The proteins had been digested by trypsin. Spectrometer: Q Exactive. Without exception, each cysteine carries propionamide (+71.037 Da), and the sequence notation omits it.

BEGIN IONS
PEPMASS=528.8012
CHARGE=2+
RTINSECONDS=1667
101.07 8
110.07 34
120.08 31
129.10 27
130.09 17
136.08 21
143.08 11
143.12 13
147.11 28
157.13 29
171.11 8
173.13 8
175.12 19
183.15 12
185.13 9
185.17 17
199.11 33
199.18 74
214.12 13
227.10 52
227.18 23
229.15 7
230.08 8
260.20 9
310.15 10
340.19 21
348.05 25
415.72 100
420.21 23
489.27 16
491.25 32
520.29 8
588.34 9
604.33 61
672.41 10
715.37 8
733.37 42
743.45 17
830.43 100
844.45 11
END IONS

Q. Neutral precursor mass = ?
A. 1055.588 Da [(m/z − 1.00728) × 2].

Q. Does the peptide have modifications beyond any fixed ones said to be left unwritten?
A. No, none.

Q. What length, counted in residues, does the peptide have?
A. 10 amino acid residues.

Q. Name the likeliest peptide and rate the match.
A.
* ILPELAGSEK (confident, 99%)

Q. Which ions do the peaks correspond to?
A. 830.43 [y8+], 415.72 [y8++], 199.18 [a2+], 604.33 [y6+], 227.10 [internal-PE], 733.37 [y7+], 199.11 [internal-PE-CO], 491.25 [y5+], 157.13 [internal-LA-CO], 147.11 [y1+], 129.10 [y1-H2O+], 420.21 [y4+], 227.18 [b2+], 340.19 [internal-LPE], 130.09 [y1-NH3+], 185.13 [internal-LA]

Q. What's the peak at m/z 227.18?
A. Peak m/z 227.18 -> b2+: the first 2 residues (IL), charge 1+.

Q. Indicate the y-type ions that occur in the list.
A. y1, y4, y5, y6, y7 and y8.

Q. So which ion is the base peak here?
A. The signal at m/z 830.43 corresponds to y8+, namely the last 8 residues (PELAGSEK), charge 1+.

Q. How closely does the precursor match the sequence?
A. m/z (calc) = 528.8004; error = +1.5 ppm.